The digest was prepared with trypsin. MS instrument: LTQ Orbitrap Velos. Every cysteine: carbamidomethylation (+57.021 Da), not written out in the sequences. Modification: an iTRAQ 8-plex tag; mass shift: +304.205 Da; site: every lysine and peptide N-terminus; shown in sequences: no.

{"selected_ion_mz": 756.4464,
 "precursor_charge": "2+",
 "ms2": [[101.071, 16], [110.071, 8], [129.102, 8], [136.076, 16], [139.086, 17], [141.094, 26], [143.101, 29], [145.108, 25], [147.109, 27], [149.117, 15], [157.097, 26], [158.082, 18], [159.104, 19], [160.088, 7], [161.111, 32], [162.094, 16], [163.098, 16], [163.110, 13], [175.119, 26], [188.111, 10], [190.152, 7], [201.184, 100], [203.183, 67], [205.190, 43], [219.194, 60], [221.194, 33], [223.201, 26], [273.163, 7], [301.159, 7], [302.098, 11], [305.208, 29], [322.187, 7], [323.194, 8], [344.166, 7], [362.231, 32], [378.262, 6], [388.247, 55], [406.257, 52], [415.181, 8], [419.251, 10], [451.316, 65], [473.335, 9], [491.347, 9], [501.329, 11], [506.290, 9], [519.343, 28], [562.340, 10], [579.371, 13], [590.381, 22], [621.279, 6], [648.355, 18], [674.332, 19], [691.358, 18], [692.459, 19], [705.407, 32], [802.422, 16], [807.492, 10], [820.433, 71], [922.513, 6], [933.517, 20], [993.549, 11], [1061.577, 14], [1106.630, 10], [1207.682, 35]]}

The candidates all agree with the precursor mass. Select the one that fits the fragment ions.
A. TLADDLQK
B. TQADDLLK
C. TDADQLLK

Answer: A

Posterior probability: 99%
Ions assigned: 101.071 is imm. Q, 302.098 is internal-ADD, 378.262 is a1, 406.257 is b1, 415.181 is internal-LADD, 451.316 is y1, 491.347 is a2, 501.329 is b2-H2O, 519.343 is b2, 579.371 is y2, 590.381 is b3, 692.459 is y3, 705.407 is b4, 802.422 is b5-H2O, 807.492 is y4, 820.433 is b5, 922.513 is y5, 933.517 is b6, 993.549 is y6, 1061.577 is b7, 1106.630 is y7